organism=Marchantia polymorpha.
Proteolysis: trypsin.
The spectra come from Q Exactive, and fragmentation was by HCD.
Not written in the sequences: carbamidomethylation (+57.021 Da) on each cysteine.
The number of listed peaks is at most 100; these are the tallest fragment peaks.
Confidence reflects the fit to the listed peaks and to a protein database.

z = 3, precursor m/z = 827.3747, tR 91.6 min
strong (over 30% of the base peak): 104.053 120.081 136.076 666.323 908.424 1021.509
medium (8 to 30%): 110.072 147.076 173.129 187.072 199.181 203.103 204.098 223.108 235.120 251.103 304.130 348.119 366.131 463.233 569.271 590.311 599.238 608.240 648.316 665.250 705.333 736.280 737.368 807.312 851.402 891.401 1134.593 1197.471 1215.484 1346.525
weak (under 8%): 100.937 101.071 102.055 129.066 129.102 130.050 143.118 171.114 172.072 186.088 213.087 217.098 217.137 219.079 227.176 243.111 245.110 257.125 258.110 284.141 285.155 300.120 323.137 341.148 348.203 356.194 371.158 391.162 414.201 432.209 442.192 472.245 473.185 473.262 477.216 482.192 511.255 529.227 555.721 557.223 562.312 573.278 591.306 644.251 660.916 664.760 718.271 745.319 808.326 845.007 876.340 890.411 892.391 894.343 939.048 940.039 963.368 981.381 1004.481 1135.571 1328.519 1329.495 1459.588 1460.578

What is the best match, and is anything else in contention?
YSDPDSAASSFSMLLGNAPHLDGQ
Probability correct: 99%

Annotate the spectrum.
147.076 is y1 | 204.098 is y2 | 432.209 is y4 | 569.271 is y5 | 666.323 is y6 | 851.402 is y8 | 908.424 is y9 | 1021.509 is y10 | 511.255 is y10^2 | 1134.593 is y11 | 251.103 is b2 | 366.131 is b3 | 665.250 is b6 | 736.280 is b7 | 807.312 is b8 | 894.343 is b9 | 981.381 is b10 | 1215.484 is b12 | 1346.525 is b13 | 129.066 is y1-H2O | 130.050 is y1-NH3 | 186.088 is y2-H2O | 187.072 is y2-NH3 | 414.201 is y4-H2O | 648.316 is y6-H2O | 890.411 is y9-H2O | 891.401 is y9-NH3 | 1004.481 is y10-NH3 | 348.119 is b3-H2O | 718.271 is b7-H2O | 876.340 is b9-H2O | 963.368 is b10-H2O | 1197.471 is b12-H2O | 1328.519 is b13-H2O | 223.108 is a2 | 143.118 is int LG-CO | 171.114 is int LG | 172.072 is int GN | 199.181 is int LL-CO | 213.087 is int DP | 219.079 is int SM | 227.176 is int LL | 235.120 is int PH | 243.111 is int GNA | 285.155 is int LGN | 300.120 is int SDP | 348.203 is int PHL | 356.194 is int LGNA | 371.158 is int PDSA | 442.192 is int PDSAA | 463.233 is int PHLD | 529.227 is int PDSAAS | 101.071 is immonium Q | 104.053 is immonium M | 110.072 is immonium H | 120.081 is immonium F | 136.076 is immonium Y

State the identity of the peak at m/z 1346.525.
m/z 1346.525: b13, the first 13 residues (YSDPDSAASSFSM), charge 1+.

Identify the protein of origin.
PPIase cyclophilin-type domain-containing protein (AXG93_1217s1560, A0A176VSX5), residues 132 to 155; number of other genes with the same peptide: 1.